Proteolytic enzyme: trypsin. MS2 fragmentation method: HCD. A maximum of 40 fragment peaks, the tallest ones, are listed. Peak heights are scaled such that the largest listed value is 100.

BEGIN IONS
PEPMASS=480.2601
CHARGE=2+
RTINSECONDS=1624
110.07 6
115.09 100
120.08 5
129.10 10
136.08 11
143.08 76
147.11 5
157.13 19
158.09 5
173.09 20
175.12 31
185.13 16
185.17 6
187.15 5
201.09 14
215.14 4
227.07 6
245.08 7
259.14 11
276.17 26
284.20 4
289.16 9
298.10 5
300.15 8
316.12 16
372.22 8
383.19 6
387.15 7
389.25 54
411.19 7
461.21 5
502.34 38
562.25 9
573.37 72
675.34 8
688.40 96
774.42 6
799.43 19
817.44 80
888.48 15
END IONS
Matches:
- AAQ[Deamidated]DALLTR - secure, 99%
PTMs: deamidation on Q3; Elemental formula: C40H70N12O15; Precursor mass error: -2.8 ppm; Intensity explained: 87%; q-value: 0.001; Measured neutral mass: 958.506 Da; Residues the ladder does not order: none
What each peak is: 115.09 [a2], 143.08 [b2], 157.13 [int(AL-CO)], 158.09 [y1-NH3], 173.09 [int(AQ[Deamidated]-CO)], 175.12 [y1], 185.13 [int(AL)], 187.15 [int(LT-CO)], 201.09 [int(AQ[Deamidated])], 215.14 [int(LT)], 245.08 [int(Q[Deamidated]D)], 259.14 [y2-NH3], 276.17 [y2], 300.15 [int(DAL)], 316.12 [int(AQ[Deamidated]D)], 372.22 [y3-NH3], 387.15 [b4], 389.25 [y3], 502.34 [y4], 573.37 [y5], 688.40 [y6], 799.43 [y7-H2O], 817.44 [y7], 888.48 [y8]